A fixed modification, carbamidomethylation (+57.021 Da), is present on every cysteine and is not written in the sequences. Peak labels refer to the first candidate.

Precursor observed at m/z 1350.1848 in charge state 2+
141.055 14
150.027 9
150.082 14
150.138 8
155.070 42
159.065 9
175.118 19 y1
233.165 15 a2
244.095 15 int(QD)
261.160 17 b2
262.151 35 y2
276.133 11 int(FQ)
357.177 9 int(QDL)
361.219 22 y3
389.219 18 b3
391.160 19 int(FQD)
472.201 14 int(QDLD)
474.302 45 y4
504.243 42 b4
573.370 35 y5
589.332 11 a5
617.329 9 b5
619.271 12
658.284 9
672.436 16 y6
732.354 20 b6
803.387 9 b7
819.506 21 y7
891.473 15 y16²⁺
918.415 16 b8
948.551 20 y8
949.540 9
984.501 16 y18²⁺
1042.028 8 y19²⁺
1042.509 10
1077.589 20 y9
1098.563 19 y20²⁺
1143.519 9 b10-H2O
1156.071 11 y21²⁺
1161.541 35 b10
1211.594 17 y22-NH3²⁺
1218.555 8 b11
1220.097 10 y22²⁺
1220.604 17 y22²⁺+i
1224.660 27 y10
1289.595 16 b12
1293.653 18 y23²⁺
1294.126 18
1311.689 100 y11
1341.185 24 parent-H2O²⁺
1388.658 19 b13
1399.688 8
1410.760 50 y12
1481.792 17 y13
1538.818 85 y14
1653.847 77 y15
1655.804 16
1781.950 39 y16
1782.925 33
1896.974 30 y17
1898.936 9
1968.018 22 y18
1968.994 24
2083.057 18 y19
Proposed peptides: {"IFQDLDADKDGAVSFEEFVVLVSR": 0.99}
Modifications: none
Precursor error: +2.2 ppm
Explained intensity: 83%
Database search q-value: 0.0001
Neutral mass: 2698.355 Da
Order not shown by the fragments: none

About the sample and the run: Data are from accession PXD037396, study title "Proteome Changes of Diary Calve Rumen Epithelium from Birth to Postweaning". Sampled organism(s): Bos taurus. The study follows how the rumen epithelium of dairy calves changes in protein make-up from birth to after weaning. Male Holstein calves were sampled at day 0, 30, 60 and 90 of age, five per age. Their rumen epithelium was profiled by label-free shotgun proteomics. Experimental condition: strain: Holstein; material: rumen epithelium. Enzyme: trypsin. Run on Q Exactive HF, fragmented with HCD.